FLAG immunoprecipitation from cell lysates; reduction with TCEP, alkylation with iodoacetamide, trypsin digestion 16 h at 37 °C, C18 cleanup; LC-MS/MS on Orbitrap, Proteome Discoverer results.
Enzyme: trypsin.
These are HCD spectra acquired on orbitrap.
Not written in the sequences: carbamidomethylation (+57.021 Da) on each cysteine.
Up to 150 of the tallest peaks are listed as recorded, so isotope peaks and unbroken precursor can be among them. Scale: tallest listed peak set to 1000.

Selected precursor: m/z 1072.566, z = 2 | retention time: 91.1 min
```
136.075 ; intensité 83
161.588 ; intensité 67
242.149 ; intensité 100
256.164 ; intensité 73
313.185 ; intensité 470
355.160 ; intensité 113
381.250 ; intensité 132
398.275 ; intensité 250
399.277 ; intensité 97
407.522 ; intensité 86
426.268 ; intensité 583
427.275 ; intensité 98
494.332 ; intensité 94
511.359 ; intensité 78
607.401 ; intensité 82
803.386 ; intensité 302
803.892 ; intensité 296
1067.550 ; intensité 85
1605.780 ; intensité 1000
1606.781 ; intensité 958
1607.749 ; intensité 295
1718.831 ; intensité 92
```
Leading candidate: GLAALIPTGPADGESGPPTLGPR
Probability correct: 60%
Alternative assignments: anything else (40%)
Assignments: 242.149: b3; 256.164: internal-LAA; 313.185: b4; 398.275: a5; 399.277: a5 iso1; 426.268: b5; 427.275: b5 iso1; 803.386: y17^2; 803.892: y17^2 iso1; 1067.550: y11; 1605.780: y17; 1606.781: y17 iso1